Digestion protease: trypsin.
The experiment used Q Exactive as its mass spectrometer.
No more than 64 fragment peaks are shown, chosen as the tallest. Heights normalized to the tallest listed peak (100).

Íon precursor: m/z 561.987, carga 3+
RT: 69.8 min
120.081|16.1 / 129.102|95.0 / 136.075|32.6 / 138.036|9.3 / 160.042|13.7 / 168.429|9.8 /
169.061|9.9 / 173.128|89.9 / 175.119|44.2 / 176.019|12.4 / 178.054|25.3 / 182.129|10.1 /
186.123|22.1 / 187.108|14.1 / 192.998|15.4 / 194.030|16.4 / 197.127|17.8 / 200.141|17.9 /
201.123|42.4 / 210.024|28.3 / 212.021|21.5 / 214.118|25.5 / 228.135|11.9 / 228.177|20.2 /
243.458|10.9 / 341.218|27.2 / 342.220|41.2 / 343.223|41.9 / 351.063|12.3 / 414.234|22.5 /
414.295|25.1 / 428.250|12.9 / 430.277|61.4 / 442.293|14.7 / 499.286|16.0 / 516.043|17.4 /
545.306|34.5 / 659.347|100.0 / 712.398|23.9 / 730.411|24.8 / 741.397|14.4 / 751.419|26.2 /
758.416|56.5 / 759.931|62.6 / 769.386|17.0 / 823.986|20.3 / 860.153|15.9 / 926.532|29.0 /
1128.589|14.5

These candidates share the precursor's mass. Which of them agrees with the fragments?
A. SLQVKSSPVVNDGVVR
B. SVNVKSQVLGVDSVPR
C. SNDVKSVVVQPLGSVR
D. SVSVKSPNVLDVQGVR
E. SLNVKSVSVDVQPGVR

Answer: A

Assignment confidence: 0.99
Interpreted peaks:
ion	m/z
a2+	173.13
y1+	175.12
int. VN-CO	186.12
int. PV	197.13
int. QV-CO	200.14
b2+	201.12
int. VN	214.12
int. QV	228.14
int. LQV	341.22
b8++	414.23
b4+	428.25
y4+	430.28
y5+	545.31
y6+	659.35
b7-H2O+	712.40
b7+	730.41
y7+	758.42
b9+	926.53
y11+	1128.59